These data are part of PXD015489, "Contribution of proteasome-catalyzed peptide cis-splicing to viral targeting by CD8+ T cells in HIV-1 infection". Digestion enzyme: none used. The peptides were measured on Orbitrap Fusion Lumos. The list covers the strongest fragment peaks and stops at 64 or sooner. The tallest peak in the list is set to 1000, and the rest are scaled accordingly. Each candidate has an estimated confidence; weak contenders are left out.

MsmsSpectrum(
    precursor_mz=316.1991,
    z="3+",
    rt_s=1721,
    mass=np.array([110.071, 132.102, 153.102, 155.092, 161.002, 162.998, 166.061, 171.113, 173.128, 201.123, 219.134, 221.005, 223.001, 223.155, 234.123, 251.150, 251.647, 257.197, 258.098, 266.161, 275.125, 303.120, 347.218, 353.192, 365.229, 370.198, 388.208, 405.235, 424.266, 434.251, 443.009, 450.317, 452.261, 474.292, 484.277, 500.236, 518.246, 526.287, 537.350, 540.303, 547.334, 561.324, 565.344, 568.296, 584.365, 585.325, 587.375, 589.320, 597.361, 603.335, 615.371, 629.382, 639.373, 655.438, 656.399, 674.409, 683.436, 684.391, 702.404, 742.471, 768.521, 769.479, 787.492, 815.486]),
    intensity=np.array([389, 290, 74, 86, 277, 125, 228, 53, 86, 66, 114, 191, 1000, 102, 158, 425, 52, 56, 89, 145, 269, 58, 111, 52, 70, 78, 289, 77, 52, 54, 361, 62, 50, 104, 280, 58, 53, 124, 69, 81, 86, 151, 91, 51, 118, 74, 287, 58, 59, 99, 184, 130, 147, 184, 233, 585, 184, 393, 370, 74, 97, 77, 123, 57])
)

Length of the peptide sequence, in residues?
Length: 8 residues.

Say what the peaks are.
mz,ion
110.071,immonium H
132.102,y1
201.123,y2-H2O
219.134,y2
223.155,a2
251.150,b2
370.198,b3-H2O
388.208,b3
587.375,a5
597.361,b5-H2O
615.371,b5
787.492,a7
815.486,b7

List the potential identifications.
{"IHHKVLSL": 0.99}

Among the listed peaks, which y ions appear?
y1 and y2.

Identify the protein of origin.
Ras GTPase-activating protein-binding protein 2 (G3BP2, Q9UN86), residues 61 to 68.